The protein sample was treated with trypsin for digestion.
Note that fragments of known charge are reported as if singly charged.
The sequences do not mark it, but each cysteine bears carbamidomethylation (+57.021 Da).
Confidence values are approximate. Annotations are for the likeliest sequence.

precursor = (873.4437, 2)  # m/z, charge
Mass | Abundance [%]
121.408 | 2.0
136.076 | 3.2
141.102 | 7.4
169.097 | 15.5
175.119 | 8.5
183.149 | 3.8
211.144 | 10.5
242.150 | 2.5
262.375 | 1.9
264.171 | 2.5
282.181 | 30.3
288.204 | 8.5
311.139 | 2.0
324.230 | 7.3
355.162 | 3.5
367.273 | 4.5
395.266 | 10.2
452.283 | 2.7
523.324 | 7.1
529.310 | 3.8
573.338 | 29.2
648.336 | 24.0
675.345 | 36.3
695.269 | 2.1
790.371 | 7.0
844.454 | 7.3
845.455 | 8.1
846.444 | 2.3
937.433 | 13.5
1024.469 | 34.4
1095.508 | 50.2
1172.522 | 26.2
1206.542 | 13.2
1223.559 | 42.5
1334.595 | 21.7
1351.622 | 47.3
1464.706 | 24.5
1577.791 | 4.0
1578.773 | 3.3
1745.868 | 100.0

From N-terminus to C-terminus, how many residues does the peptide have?
17 residues in total.

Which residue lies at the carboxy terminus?
Arginine [R].

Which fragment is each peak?
y1 175.119
y2 288.204
y7 675.345
y8 790.371
y9 937.433
y10 1024.469
y11 1095.508
y12 1223.559
y13 1351.622
y14 1464.706
y15 1577.791
b2 169.097
b3 282.181
b4 395.266
b5 523.324
y12-NH3 1206.542
y13-NH3 1334.595
b3-H2O 264.171
a2 141.102
a4 367.273
PL-CO internal 183.149
PL internal 211.144
LQ internal 242.150
PLL internal 324.230

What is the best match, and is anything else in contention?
{"APLLQQASFDGSGGELR": "99%"}